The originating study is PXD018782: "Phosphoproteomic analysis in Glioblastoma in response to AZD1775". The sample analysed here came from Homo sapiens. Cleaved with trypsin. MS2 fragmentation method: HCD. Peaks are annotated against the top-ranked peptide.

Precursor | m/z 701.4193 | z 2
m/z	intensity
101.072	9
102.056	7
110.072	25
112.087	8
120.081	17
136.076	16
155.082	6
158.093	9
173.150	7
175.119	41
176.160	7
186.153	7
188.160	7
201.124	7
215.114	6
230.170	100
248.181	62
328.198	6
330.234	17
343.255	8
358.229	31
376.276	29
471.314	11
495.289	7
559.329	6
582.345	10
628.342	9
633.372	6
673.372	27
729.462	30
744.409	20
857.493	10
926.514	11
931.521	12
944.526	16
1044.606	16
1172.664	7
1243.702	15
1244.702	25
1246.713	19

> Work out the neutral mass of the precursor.
Computed: 1400.824 Da. Method: (m/z − 1.00728) × 2.

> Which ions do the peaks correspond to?
101.072: imm. Q | 112.087: imm. R-NH3 | 158.093: y1-NH3 | 175.119: y1 | 215.114: y2-NH3 | 230.170: whole tag | 328.198: y3-NH3 | 330.234: a1 | 358.229: b1 | 471.314: b2 | 673.372: b4 | 729.462: y7 | 744.409: b5 | 857.493: b6 | 926.514: b7-H2O | 931.521: y9 | 944.526: b7 | 1044.606: y10

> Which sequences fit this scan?
[TMT6plex]-QLSDAISIIGR (prob. 0.99)